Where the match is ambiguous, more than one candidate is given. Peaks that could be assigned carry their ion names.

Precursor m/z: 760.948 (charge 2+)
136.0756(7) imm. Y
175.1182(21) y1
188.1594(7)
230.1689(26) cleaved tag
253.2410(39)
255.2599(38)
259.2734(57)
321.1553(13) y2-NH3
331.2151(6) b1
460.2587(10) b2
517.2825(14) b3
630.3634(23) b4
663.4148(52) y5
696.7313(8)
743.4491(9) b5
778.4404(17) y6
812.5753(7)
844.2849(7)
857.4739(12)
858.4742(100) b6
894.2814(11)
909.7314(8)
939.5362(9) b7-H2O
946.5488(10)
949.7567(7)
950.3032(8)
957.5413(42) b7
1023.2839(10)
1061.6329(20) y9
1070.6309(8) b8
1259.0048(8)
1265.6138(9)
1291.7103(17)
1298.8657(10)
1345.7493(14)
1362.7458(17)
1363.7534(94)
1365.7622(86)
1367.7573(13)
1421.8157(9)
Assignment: [+229.1629]-TEGLIDVIIYR
Estimated confidence: 99%
Other possibilities: n/a
Modifications: a TMT 6/10/11-plex tag on the N-terminus; Molecular formula: C67[13C]4H118N15[15N]O20; Cleavages seen: 9 of 10; Protein match: Heterogeneous nuclear ribonucleoprotein R (MGAL_10B033442, A0A8B6EPK5); Residues whose order the peaks leave open: I9-Y10

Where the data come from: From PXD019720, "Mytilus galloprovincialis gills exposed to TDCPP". The sample is from Mytilus galloprovincialis. Experimental condition: run type: fraction series; material: gills; mixed conditions: control, solvent control (acetone) and TDCPP 10 µg/L at 7 and 28 days; extract: high pH reversed-phase peptide fraction; fraction: fraction 5. Enzyme: trypsin. The mass spectrometer used for acquisition was LTQ Orbitrap Elite.